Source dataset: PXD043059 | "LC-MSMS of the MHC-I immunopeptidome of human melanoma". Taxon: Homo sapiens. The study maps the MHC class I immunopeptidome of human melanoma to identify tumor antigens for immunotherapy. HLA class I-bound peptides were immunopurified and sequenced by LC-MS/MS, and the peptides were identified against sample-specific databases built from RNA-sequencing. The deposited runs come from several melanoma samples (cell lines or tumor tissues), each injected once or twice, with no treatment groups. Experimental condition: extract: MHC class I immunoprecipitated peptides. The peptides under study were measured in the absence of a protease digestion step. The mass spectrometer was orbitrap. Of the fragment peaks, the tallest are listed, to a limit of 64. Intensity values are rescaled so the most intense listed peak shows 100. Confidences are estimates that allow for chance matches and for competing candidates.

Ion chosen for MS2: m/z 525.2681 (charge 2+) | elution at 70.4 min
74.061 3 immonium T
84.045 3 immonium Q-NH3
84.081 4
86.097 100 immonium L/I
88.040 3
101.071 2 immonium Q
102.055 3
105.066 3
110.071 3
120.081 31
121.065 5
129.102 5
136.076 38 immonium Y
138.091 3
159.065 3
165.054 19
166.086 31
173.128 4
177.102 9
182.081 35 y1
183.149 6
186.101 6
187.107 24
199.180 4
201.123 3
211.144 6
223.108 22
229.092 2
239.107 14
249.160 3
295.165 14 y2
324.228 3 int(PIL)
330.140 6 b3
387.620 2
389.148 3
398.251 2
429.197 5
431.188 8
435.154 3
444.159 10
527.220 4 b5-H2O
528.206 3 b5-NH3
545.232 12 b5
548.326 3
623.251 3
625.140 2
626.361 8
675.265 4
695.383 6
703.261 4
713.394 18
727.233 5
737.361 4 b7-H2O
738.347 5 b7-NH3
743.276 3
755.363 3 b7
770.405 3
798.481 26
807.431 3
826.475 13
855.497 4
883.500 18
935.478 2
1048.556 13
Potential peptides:
1. SQNNTPILY | very high, 98%
Elemental formula: C46H72N12O16; Calculated mass: 1048.5189 Da; Precursor error: +2.6 ppm; Intensity explained: 38%; Bonds covered: 4 of 8; Protein: Schlafen family member 5 (SLFN5, Q08AF3); Protein positions: 445-453; Organism: Homo sapiens; Measured neutral mass: 1048.522 Da